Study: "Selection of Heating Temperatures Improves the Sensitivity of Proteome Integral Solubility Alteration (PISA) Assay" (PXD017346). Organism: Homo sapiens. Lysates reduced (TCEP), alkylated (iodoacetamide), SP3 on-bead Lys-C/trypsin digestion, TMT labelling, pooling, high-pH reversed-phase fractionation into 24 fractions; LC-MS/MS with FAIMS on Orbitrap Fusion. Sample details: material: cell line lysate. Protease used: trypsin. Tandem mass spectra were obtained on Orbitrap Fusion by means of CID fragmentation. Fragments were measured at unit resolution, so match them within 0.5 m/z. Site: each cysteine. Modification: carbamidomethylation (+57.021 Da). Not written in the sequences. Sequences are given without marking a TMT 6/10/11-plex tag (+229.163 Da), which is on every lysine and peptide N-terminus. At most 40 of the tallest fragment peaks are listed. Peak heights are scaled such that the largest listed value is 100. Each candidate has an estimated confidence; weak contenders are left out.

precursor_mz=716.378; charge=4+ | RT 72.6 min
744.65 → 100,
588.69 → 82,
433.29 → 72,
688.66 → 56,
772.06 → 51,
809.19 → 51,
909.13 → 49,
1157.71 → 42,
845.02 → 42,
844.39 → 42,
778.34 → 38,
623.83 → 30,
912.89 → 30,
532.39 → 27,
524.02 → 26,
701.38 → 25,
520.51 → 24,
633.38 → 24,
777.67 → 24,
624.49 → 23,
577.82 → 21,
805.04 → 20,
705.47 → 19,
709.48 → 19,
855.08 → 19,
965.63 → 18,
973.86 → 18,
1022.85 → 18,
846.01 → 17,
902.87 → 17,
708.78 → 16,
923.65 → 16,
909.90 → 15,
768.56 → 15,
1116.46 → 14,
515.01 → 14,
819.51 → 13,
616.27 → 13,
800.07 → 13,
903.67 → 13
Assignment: no peptide assigned